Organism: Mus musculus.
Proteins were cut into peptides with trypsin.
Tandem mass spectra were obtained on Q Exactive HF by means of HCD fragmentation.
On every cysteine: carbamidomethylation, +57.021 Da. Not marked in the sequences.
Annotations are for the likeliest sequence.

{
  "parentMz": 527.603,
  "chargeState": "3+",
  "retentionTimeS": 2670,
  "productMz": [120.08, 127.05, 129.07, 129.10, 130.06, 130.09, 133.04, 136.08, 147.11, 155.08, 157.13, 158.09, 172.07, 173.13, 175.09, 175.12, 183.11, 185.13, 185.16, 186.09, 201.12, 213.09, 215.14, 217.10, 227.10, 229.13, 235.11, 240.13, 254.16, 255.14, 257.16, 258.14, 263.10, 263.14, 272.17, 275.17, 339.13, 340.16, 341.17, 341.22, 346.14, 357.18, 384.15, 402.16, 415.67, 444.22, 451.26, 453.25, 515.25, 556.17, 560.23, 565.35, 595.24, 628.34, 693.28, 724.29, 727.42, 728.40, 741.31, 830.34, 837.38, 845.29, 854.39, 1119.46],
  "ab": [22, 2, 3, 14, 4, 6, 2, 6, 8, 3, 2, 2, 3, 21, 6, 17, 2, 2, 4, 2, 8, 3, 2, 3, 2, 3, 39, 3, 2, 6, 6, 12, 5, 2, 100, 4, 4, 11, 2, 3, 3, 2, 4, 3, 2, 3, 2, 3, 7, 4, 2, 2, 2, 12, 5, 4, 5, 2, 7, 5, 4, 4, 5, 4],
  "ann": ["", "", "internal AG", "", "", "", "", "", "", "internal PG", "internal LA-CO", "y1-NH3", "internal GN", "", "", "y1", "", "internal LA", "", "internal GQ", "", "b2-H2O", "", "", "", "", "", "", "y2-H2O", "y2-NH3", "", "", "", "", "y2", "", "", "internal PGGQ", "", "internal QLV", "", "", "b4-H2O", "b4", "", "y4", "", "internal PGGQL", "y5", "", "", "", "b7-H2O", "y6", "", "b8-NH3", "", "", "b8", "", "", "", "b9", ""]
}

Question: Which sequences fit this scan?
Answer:
1. ETGNPGGQLVLAGDPR, 99%